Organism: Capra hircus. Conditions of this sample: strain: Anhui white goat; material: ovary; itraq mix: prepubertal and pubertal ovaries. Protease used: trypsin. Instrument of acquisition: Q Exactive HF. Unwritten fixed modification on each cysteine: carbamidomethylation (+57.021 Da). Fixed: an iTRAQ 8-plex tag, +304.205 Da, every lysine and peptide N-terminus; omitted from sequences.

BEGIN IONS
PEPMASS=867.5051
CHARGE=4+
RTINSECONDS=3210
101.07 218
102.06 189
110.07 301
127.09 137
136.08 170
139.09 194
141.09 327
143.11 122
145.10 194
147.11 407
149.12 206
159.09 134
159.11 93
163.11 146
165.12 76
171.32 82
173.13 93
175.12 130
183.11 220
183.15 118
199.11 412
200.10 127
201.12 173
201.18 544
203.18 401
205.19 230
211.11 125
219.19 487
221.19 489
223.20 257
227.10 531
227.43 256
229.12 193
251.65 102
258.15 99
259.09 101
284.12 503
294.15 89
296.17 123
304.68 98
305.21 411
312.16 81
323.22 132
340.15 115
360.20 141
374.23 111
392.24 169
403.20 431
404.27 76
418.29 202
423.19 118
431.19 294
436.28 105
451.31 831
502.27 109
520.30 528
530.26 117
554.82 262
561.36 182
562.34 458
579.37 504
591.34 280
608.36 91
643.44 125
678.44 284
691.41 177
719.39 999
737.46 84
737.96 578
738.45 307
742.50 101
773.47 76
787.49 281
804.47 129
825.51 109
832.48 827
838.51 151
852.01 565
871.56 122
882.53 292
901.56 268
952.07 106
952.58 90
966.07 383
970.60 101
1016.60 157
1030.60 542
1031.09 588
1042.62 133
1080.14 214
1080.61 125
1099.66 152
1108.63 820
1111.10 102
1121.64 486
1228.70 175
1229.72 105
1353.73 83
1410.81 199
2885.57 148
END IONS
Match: SQAQLPLKVEVEEVTVPEGFVQK [near certain]
Mods: only the fixed ones
Calculated mass: 3465.9851 Da
Precursor error: +1.8 ppm
Cleavages seen: 20 of 22
Neutral mass: 3465.991 Da
Order not shown by the fragments: P6-L7, T15-V16
Ions assigned:
719.39	b(4)
451.31	y(1)
832.48	b(5)
1108.63	y(7)
737.96	b(8)++
852.01	b(10)++
1030.60	b(13)++
227.10	internal-PE
520.30	b(2)
579.37	y(2)
284.12	internal-PEG
1121.64	b(15)-H2O++
562.34	y(2)-NH3
199.11	internal-PE-CO
305.21	tag ion
966.07	b(12)++
431.19	internal-PEGF
882.53	y(5)
678.44	y(3)
787.49	b(9)++
591.34	b(3)
901.56	b(11)++
554.82	y(7)++
183.11	internal-VT-H2O
101.07	Imm-Q
1080.14	b(14)++
102.06	Imm-E
561.36	y(2)-H2O
1228.70	b(17)++
201.12	internal-VT
392.24	b(1)
1042.62	b(7)
643.44	internal-PLK
530.26	internal-PEGFV
825.51	y(4)
259.09	internal-EE
173.13	internal-VT-CO